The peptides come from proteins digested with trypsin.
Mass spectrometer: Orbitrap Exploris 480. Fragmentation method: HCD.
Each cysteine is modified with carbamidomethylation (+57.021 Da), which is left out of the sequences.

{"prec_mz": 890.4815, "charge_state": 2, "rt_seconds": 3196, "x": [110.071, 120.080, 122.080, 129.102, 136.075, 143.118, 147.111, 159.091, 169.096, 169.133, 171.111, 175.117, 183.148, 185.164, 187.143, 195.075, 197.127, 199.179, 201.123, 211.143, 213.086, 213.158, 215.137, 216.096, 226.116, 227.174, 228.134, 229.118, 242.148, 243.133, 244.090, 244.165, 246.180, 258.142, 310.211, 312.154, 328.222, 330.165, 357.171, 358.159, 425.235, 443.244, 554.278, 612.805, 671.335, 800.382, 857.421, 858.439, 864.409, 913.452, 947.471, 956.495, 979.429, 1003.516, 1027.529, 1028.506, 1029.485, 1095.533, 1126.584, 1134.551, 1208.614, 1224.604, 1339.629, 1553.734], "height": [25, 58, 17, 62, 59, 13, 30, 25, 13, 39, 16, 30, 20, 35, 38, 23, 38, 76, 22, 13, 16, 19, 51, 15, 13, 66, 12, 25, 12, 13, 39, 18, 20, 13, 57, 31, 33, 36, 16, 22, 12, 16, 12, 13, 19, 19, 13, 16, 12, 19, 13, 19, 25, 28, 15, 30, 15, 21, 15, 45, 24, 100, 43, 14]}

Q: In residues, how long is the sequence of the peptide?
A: 15 amino acid residues.

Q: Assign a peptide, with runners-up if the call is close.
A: ILTLDPVDIEFYDVK (90%)

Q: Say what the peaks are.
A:
mz,ion
120.08,F immonium
129.10,y1-H2O
136.08,Y immonium
147.11,y1
199.18,a2
227.17,b2
246.18,y2
310.21,b3-H2O
312.15,internal-DPV
328.22,b3
330.17,internal-TLD
358.16,internal-DIE
425.24,internal-LDPV
443.24,internal-LTLD
554.28,internal-PVDIE
612.81,y10^2
671.34,y5
800.38,y6
913.45,y7
1028.51,y8
1224.60,y10
1339.63,y11
1553.73,y13

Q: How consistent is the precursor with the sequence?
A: Referenced to the computed m/z of 890.4744, the error is +8.0 ppm.